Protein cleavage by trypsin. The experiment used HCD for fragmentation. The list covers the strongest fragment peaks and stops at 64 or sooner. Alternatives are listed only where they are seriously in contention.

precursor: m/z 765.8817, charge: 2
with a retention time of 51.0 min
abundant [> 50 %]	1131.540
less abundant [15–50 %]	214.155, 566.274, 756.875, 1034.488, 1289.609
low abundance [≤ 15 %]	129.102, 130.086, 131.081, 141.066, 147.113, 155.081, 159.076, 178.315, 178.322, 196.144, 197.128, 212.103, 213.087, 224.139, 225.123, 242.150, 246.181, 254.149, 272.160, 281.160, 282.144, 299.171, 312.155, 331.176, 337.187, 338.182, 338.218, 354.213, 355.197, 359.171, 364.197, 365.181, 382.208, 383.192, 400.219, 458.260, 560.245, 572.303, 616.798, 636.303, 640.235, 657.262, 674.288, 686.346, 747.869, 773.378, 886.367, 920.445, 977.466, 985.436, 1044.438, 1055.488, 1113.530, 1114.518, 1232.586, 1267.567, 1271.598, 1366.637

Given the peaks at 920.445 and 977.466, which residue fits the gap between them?
Between the peaks lies a gap of 57.021, matching glycine (G), for which the residue mass is 57.021.

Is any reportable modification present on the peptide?
No, none to report.

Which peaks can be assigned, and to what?
  129.102 y1-H2O
  130.086 y1-NH3
  131.081 int. GT-CO
  141.066 int. GT-H2O
  147.113 y1
  155.081 int. PG
  159.076 int. GT
  212.103 int. NP
  213.087 int. PD
  214.155 a2
  224.139 b2-H2O
  225.123 b2-NH3
  242.150 b2
  246.181 y2
  254.149 int. LGT-H2O
  272.160 int. LGT
  281.160 b3-H2O
  282.144 b3-NH3
  299.171 b3
  312.155 int. PDV
  359.171 int. PGGF
  382.208 b4-H2O
  383.192 b4-NH3
  400.219 b4
  458.260 y4
  560.245 int. PGGFSN
  566.274 y11++
  572.303 y5
  616.798 y12++
  636.303 y13-H2O++
  686.346 y6
  756.875 p-H2O++
  773.378 y7
  920.445 y8
  977.466 y9
  1034.488 y10
  1055.488 b11-H2O
  1113.530 y11-H2O
  1114.518 y11-NH3
  1131.540 y11
  1232.586 y12
  1267.567 b13-H2O
  1271.598 y13-H2O
  1289.609 y13
  1366.637 b14-H2O

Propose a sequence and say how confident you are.
QLGTPGGFSNNPDVK
Conf.: 99%

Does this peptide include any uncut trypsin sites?
No missed sites.

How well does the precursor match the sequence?
Expected m/z 765.8810; deviation +0.9 ppm.

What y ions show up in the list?
y1, y2, y4, y5, y6, y7, y8, y9, y10, y11, y12 and y13.